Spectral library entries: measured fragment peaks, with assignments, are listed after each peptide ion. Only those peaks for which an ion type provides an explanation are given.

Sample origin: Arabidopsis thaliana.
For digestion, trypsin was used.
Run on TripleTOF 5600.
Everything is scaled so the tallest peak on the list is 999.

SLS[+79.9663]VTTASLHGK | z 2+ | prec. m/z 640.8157
173.130 285 a_2+
201.122 57 b_2+
270.143 453 b_3-H3PO4+
341.191 312 y_3+
369.210 142 b_4-H3PO4+
457.255 57 y_9++
491.764 285 y_10-H3PO4++
541.314 226 y_5+
591.827 737 precursor-H3PO4++
612.350 142 y_6+
695.369 85 y_7-H2O+
713.397 453 y_7+
722.325 85 b_7-H2O+
796.437 57 y_8-H2O+
814.446 999 y_8+
895.497 85 y_9-H2O+
913.497 171 y_9+
982.518 170 y_10-H3PO4+
1062.504 57 y_10-H2O+
1080.503 113 y_10+
Posterior probability: 99%

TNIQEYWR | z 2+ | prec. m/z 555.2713
158.090 136 y_1-NH3+
188.101 181 a_2+
216.099 592 b_2+
258.107 136 internal-QE
344.173 227 y_2-NH3+
361.195 136 y_2+
507.239 136 y_3-NH3+
524.255 317 y_3+
653.306 453 y_4+
764.334 227 y_5-NH3+
781.352 999 y_5+
894.452 680 y_6+
1008.474 123 y_7+
Posterior probability: 99%